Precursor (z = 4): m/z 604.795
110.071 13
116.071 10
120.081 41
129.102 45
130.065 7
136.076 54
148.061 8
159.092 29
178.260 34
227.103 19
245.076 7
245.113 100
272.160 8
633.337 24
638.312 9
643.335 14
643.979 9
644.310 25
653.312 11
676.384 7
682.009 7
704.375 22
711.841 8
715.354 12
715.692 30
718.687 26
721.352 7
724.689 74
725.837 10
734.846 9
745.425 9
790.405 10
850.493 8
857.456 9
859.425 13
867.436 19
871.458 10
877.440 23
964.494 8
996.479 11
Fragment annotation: 148.061 (y1) | 245.113 (y2) | 643.335 (y5) | 790.405 (y6) | 877.440 (y7) | 245.076 (b2) | 653.312 (b11²⁺) | 734.846 (b12²⁺) | 643.979 (b16³⁺) | 724.689 (b18³⁺) | 227.103 (y2-H2O) | 859.425 (y7-H2O) | 644.310 (b11-H2O²⁺) | 725.837 (b12-H2O²⁺) | 120.081 (F immonium) | 136.076 (Y immonium) | 159.092 (W immonium)
Candidate sequences:
#1 EDWSGRKVFAEYASFRLEPE (90%)
Cleavages seen: 9 of 19; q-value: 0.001; Protein's organism: Homo sapiens

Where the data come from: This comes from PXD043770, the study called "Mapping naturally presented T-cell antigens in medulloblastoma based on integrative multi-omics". Species of origin: Homo sapiens. Conditions of this sample: material: brain tumor tissue; clinical group: medulloblastoma; extract: HLA class II immunoprecipitation (Tü39 and L243). Note that the peptides were measured with no protease digestion. Which instrument and fragmentation? Orbitrap Fusion Lumos and HCD.